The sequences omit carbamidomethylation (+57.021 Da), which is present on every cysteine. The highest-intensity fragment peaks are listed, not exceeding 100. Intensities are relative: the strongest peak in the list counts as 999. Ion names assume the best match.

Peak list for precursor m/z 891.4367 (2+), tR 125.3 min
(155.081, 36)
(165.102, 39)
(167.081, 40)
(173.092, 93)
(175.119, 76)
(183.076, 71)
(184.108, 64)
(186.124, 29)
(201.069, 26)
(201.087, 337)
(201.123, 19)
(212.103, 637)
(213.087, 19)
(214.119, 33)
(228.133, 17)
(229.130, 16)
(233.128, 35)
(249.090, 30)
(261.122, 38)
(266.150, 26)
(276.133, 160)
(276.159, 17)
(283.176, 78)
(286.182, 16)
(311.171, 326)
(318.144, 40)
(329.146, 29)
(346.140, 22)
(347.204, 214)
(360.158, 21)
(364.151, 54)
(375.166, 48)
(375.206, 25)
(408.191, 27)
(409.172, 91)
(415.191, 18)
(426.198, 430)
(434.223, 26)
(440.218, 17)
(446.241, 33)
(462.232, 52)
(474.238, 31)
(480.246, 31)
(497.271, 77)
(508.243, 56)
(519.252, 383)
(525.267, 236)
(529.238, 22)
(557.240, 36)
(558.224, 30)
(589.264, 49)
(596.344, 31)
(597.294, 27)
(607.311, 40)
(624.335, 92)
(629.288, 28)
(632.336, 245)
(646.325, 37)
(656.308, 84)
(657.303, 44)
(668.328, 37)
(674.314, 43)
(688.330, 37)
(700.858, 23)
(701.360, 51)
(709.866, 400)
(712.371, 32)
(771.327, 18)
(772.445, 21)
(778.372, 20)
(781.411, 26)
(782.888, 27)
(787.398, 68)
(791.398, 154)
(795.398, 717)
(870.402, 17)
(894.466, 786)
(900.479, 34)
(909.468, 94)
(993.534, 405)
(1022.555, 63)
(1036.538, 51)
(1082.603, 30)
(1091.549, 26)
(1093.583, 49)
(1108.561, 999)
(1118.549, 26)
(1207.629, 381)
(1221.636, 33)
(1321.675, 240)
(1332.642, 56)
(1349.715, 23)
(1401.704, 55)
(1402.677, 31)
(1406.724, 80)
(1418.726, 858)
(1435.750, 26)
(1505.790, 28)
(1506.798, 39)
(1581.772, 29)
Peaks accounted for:
  173.09 a2
  175.12 y1
  183.08 b2-H2O
  184.11 int PN-CO
  186.12 int NV-CO
  201.09 b2
  212.10 int PN
  214.12 int NV
  229.13 y2-NH3
  233.13 int YP-CO
  261.12 int YP
  311.17 int PNV
  329.15 int NVD
  346.14 b3-H2O
  347.20 y3
  364.15 b3
  375.17 int YPN
  426.20 int PNVD
  462.23 y4
  474.24 int YPNV
  497.27 y9 2+
  519.25 y5
  525.27 int PNVDV
  557.24 b5-H2O
  558.22 b5-NH3
  624.34 int PNVDVV
  632.34 y6
  656.31 b6-H2O
  674.31 b6
  700.86 y13-H2O 2+
  701.36 y13-NH3 2+
  709.87 y13 2+
  771.33 b7-H2O
  778.37 y7-NH3
  782.89 y14-NH3 2+
  791.40 y14 2+
  795.40 y7
  870.40 b8-H2O
  894.47 y8
  993.53 y9
  1108.56 y10
  1207.63 y11
  1321.68 y12
  1401.70 y13-NH3
  1418.73 y13
Plausible peptides:
1. EAYPNVDVVYLGDTAR (very high, 99%)
Theoretical neutral mass: 1780.8632 Da; Matched intensity: 81%; Protein: Glutamate racemase (murI, O66662); Location: 21-36; Order not fixed by the main ion series: E1-A2, T14-A15

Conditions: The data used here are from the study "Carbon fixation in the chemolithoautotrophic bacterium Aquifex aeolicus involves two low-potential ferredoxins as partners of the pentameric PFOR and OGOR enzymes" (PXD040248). The sample material stems from Aquifex aeolicus. The sample: strain: VF5; material: cells; medium: SME mineral medium with thiosulfate under H2/CO2; time: late exponential phase; extract: total protein extract (5% SDS), S-Trap digestion. The proteins underwent trypsin digestion. Mass spectrometer Q Exactive, fragmentation HCD.